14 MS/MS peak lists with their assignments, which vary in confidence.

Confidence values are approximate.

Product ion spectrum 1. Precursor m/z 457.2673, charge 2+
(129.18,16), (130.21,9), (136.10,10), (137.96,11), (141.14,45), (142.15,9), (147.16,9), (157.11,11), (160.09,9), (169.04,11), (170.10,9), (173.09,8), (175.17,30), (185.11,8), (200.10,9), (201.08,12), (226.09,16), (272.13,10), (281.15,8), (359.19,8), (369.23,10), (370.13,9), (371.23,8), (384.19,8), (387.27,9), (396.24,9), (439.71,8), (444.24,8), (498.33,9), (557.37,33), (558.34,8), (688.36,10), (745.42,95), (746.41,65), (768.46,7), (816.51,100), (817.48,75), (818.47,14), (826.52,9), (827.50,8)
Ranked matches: unassigned

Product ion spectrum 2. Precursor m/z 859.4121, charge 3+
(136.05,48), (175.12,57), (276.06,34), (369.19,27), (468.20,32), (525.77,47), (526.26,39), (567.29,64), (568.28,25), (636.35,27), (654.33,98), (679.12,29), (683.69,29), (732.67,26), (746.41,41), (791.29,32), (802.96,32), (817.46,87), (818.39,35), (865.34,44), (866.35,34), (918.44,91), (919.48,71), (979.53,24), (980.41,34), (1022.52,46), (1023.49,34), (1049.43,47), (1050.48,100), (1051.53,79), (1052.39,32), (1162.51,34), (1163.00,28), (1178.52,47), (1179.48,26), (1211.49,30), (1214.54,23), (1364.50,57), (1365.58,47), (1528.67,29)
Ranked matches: none found

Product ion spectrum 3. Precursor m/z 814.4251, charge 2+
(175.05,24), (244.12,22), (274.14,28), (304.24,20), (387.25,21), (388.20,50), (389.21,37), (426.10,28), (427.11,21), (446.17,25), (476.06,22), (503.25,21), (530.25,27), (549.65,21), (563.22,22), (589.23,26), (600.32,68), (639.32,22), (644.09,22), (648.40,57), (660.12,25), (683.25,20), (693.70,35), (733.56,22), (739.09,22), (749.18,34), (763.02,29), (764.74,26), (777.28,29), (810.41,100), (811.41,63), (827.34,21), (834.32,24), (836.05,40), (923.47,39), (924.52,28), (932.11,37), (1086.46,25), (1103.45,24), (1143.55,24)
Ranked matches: unknown

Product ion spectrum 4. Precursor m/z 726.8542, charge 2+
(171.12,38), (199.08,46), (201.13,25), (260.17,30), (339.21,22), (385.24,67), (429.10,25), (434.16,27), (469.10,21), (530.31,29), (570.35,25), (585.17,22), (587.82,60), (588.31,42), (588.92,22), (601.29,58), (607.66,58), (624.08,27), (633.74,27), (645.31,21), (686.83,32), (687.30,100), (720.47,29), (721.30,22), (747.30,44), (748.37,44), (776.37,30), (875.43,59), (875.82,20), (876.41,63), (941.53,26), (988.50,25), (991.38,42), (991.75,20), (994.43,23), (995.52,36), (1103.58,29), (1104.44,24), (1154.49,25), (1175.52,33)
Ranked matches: no peptide assigned

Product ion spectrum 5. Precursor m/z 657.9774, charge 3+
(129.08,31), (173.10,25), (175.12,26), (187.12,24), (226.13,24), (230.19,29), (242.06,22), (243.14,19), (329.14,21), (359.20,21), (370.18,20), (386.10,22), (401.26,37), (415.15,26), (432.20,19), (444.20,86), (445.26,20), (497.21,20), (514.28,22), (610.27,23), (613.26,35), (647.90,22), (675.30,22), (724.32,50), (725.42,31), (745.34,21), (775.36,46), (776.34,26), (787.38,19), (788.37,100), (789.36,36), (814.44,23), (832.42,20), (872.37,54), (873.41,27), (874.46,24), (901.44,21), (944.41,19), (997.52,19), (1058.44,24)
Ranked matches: no reliable match

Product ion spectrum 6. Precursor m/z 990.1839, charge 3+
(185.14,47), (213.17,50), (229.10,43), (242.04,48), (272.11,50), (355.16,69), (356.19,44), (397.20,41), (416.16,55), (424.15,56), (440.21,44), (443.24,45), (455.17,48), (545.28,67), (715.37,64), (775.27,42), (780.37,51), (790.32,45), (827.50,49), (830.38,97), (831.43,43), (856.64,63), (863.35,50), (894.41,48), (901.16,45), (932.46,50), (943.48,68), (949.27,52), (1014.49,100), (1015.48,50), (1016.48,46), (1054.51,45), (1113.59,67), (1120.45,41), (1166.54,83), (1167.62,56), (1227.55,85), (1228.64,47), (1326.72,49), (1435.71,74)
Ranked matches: none found

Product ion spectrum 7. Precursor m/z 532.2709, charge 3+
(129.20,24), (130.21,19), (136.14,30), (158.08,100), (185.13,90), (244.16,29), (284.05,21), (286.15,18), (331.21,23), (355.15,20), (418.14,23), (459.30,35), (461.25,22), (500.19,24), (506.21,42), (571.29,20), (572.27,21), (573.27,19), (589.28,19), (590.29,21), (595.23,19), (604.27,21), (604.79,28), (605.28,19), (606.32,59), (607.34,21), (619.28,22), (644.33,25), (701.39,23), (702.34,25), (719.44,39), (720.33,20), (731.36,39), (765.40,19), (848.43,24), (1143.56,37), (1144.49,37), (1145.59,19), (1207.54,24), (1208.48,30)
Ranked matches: no reliable match

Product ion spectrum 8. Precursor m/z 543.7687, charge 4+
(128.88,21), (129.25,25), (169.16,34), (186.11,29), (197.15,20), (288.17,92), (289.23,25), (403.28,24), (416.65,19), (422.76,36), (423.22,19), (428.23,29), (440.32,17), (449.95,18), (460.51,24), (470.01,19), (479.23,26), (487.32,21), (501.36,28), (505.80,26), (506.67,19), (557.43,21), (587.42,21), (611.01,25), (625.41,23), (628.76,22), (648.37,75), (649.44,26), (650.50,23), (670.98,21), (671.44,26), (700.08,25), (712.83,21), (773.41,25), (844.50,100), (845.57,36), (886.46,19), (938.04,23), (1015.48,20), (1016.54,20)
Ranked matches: unassigned

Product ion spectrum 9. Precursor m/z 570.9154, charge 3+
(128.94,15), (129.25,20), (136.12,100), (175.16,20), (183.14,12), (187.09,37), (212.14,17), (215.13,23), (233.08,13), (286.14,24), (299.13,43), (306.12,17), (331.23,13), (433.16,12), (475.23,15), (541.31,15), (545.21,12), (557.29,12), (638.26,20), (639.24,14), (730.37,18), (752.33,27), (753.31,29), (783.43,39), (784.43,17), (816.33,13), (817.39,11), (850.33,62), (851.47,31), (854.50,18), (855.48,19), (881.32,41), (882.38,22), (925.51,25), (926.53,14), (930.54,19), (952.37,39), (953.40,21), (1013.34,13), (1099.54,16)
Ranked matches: {"YYNGNFAENYYHR": "98%"}
Matched intensity: 40%
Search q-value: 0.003
Assigned peaks: imm. Y (136.12), a_2 (299.13), y_6 (881.32), y_7 (952.37), y_5 (752.33), y_6 iso1 (882.38), y_7 iso1 (953.40), y_4 (638.26), y_1 (175.16), y_8 (1099.54), y_3 (475.23), y_8-H2O^2+ (541.31)

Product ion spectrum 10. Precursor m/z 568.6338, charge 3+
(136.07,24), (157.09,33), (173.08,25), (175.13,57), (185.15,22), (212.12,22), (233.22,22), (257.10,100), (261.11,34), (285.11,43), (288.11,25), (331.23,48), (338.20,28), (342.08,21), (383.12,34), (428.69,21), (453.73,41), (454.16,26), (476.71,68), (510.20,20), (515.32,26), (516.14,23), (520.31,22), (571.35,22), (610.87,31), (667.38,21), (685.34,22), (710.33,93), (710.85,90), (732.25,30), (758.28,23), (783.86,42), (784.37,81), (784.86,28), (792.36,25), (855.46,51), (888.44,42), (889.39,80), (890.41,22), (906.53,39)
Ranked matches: {"HFAESLIPYLSDRR": "90%"}
Matched intensity: 46%
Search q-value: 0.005
Assigned peaks: a_2 (257.10), y_12^2+ (710.33), y_13^2+ (784.37), y_1 (175.13), y_2 (331.23), b_2 (285.11), y_7^2+ (453.73), y_7 (906.53), y_1-H2O (157.09), b_3-H2O (338.20), y_4-H2O (515.32), y_6-NH3 (792.36), imm. Y (136.07), b_6 (685.34), b_6-H2O (667.38), y_8^2+ (510.20)

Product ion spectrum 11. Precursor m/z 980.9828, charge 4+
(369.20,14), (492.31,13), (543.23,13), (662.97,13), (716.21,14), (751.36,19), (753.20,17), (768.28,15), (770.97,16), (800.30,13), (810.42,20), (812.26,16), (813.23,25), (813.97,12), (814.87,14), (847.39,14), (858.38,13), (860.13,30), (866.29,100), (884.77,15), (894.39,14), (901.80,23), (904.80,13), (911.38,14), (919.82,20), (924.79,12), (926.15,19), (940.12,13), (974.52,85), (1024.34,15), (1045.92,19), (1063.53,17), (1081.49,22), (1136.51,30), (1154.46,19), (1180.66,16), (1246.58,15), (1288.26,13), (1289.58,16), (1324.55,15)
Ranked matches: no reliable match

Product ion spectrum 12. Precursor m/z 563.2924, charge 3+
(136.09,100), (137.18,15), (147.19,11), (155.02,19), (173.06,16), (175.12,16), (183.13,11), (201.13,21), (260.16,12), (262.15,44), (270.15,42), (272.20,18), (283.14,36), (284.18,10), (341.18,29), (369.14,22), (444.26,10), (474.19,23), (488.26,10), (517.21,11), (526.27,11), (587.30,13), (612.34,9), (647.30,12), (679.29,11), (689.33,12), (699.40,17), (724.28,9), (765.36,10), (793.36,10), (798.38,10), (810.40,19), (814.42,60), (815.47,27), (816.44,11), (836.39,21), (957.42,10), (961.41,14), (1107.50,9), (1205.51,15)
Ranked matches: none found

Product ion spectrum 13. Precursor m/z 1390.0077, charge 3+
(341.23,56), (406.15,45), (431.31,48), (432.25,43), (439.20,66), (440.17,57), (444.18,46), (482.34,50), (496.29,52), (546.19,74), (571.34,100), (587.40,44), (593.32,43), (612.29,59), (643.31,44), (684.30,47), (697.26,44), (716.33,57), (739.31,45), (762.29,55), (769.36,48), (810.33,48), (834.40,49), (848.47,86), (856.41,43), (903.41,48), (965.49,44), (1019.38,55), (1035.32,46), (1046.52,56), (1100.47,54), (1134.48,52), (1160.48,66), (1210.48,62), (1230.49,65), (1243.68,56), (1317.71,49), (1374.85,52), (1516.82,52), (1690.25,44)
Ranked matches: unassigned

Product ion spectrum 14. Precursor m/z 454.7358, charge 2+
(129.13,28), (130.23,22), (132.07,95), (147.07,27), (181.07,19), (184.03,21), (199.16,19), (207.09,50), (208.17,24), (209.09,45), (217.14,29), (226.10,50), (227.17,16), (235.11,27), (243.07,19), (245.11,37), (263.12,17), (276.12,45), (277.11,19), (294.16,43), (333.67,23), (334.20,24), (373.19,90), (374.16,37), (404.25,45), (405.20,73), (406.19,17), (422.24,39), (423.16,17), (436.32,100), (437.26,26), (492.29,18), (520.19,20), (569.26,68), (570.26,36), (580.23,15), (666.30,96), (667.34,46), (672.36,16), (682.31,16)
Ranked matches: {"NQPFQFK": "95%"}
Matched intensity: 32%
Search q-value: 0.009
Assigned peaks: y_5 (666.30), y_4 (569.26), y_5 iso1 (667.34), y_3-H2O (404.25), y_2-H2O (276.12), y_2 (294.16), y_3 (422.24), y_1-H2O (129.13), y_1 (147.07), y_5^2+ (333.67), b_2 (243.07)

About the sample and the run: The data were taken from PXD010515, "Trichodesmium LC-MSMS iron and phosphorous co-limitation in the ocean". The biological material was derived from Trichodesmium erythraeum IMS101. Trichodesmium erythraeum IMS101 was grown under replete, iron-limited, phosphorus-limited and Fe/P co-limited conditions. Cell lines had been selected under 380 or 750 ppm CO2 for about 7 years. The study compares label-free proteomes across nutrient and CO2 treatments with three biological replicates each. Digestion protease: trypsin. Which instrument? Orbitrap Fusion. Expect fragment mass errors of up to 0.5 m/z.